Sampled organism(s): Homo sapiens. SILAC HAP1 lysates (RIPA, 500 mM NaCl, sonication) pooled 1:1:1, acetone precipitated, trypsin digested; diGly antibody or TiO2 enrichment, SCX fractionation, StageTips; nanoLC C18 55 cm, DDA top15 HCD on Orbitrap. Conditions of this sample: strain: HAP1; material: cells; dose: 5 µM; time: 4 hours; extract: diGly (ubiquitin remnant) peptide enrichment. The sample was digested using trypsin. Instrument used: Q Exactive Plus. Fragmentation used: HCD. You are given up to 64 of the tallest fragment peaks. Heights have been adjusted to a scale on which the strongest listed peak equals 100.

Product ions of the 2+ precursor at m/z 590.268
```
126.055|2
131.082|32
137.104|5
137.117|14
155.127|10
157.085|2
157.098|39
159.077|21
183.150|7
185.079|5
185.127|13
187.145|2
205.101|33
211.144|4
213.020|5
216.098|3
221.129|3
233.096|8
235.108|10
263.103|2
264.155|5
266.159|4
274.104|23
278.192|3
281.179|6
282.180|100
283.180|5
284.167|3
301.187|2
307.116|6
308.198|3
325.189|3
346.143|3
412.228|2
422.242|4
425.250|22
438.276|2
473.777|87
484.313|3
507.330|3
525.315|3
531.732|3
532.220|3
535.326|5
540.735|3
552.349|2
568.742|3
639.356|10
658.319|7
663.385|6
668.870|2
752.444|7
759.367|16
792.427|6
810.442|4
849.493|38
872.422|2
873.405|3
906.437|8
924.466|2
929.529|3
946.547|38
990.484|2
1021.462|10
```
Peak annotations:
m/z 282.180: y2
m/z 131.082: a2
m/z 274.104: b3
m/z 159.077: b2
m/z 759.367: y6
m/z 185.127: y1
m/z 1021.462: y8
m/z 906.437: y7
m/z 658.319: y5
What it could be: {"SADFTNFDPR[Label:13C(6)15N(4)]": "99%"}
Molecular formula: C45[13C]6H72N10[15N]4O18
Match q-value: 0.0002
Protein's organism: Homo sapiens
Residues whose order the peaks leave open: S1-A2, N6-D8